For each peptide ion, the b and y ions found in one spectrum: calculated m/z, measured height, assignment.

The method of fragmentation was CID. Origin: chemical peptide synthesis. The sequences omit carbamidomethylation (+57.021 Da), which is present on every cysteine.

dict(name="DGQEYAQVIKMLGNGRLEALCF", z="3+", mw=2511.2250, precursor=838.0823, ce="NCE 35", mz=[1094.065, 1037.523, 1002.004, 1004.468, 1174.080, 326.117, 937.483, 891.384, 754.889, 688.848, 1136.552, 774.380, 439.201, 510.238, 880.941, 1042.045, 1106.566, 811.431, 960.513, 632.306, 717.358, 1079.530, 802.891, 639.281, 593.220, 924.995, 792.316, 965.487, 1263.604, 664.257, 908.466, 566.785, 690.842, 430.157, 625.322, 568.779, 540.269, 1132.563, 1249.636, 1433.709, 1508.771, 301.114, 1376.688, 1170.596, 483.247, 1380.676, 1760.875, 1720.924], intensity=[100, 31, 31, 19, 17, 11, 6, 6, 5, 4, 3, 3, 3, 3, 3, 3, 2, 2, 2, 2, 2, 2, 2, 1, 1, 1, 1, 1, 1, 1, 1, 1, 1, 1, 1, 1, 1, 1, 1, 1, 1, 1, 1, 1, 1, 1, 1, 1], ion=["b20²⁺", "b19²⁺", "b18²⁺", "b9", "b21²⁺", "y2", "b17²⁺", "b8", "y13²⁺", "b12²⁺", "y10", "b14²⁺", "y3", "y4", "b16²⁺", "y18²⁺", "y19²⁺", "y14²⁺", "y17²⁺", "b11²⁺", "b13²⁺", "y9", "b15²⁺", "y5", "b5", "y16²⁺", "b7", "y8", "b11", "b6", "y7", "b10²⁺", "y12²⁺", "b4", "y11²⁺", "y10²⁺", "y9²⁺", "b10", "y11", "b13", "y13", "b3", "b12", "y20²⁺", "y8²⁺", "y12", "b16", "y15"])

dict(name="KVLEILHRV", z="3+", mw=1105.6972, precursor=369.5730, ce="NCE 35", mz=[489.808, 341.255, 411.246, 440.274, 319.211, 583.381, 524.330, 292.194, 470.297, 206.127, 262.669, 495.316, 274.187, 118.086, 637.414, 348.736, 383.732, 228.171, 417.266, 696.465, 171.131, 766.457, 879.541, 114.589], intensity=[100, 82, 62, 57, 40, 31, 27, 23, 20, 13, 12, 11, 11, 5, 5, 5, 4, 3, 3, 2, 2, 1, 1, 1], ion=["y8²⁺", "b3", "y3", "y7²⁺", "y5²⁺", "b5", "y4", "b5²⁺", "b4", "y3²⁺", "y4²⁺", "b8²⁺", "y2", "y1", "y5", "b6²⁺", "y6²⁺", "b2", "b7²⁺", "b6", "b3²⁺", "y6", "y7", "b2²⁺"])

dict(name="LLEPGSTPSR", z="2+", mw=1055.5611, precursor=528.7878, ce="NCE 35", mz=[701.358, 356.218, 227.175, 415.704, 830.400, 351.182, 359.204, 460.251, 510.292, 604.305, 547.283, 698.372, 597.324, 472.246, 453.271, 943.484, 262.151, 175.119, 882.457, 302.656, 795.425, 274.145], intensity=[100, 34, 33, 25, 19, 13, 9, 6, 4, 3, 2, 2, 2, 1, 1, 1, 1, 1, 1, 1, 1, 1], ion=["y7", "b3", "b2", "y8²⁺", "y8", "y7²⁺", "y3", "y4", "b5", "y6", "y5", "b7", "b6", "y9²⁺", "b4", "y9", "y2", "y1", "b9", "y6²⁺", "b8", "y5²⁺"])

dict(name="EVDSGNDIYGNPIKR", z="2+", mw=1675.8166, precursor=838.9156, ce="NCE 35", mz=[830.353, 667.347, 847.478, 684.415, 960.562, 724.860, 513.351, 774.394, 717.269, 1075.589, 627.394, 623.831, 1246.654, 1164.480, 1189.632, 602.242, 595.320, 303.214, 1448.713, 993.416, 1333.686, 538.298, 1374.617, 1502.712, 416.298, 424.243, 1050.438, 488.199, 431.177, 344.145, 1261.533, 1547.781], intensity=[100, 72, 30, 26, 26, 23, 19, 10, 9, 7, 5, 4, 4, 3, 3, 3, 2, 2, 2, 2, 2, 1, 1, 1, 1, 1, 1, 1, 1, 1, 1, 1], ion=["b8", "y12²⁺", "y7", "y6", "y8", "y13²⁺", "y4", "y14²⁺", "b7", "y9", "y5", "y11²⁺", "y11", "b11", "y10", "b6", "y10²⁺", "y2", "y13", "b9", "y12", "y9²⁺", "b13", "b14", "y3", "y7²⁺", "b10", "b5", "b4", "b3", "b12", "y14"])